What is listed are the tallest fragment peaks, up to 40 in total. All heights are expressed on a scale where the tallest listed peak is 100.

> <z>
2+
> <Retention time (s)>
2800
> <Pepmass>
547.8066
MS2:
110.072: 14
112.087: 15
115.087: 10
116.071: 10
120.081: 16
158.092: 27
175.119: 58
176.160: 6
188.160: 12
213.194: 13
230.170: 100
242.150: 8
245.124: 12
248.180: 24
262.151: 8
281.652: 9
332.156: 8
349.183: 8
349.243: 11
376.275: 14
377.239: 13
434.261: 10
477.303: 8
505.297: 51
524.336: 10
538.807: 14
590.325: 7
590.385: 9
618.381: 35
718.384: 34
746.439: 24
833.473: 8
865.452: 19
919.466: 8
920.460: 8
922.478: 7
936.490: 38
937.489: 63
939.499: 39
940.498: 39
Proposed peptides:
#1 [TMT6plex]-FGALQSSR (99%)
Precursor mass error: -8.8 ppm | Share of listed intensity explained: 59% | Bond coverage: 7 of 7 | Taxon: Equus caballus | Neutral mass: 1093.599 Da | Order taken from the database: none
Identified fragments: 175.119: y1 +R, 262.151: y2 +S, 349.183: y3 +S, 590.325: y5 +LQ, 718.384: y7 +GA, 377.239: b1 +[TMT6plex]-F, 434.261: b2 +G, 505.297: b3 +A, 618.381: b4 +L, 746.439: b5 +Q, 833.473: b6 +S, 158.092: y1-17, 245.124: y2-17, 332.156: y3-17, 349.243: a1, 477.303: a3, 590.385: a4, 538.807: precursor-18^2+, 242.150: int LQ, 112.087: imm R-17, 120.081: imm F, 230.170: intact tag

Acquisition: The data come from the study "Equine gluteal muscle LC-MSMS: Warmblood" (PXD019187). Sample: Equus caballus. The sample: strain: Warmblood; material: gluteus medius muscle; mixed groups: myofibrillar myopathy and control horses in one TMT10 set; extract: RIPA buffer protein extract, tryptic peptides. Enzymatic digestion was performed using trypsin. The instrument was Q Exactive HF.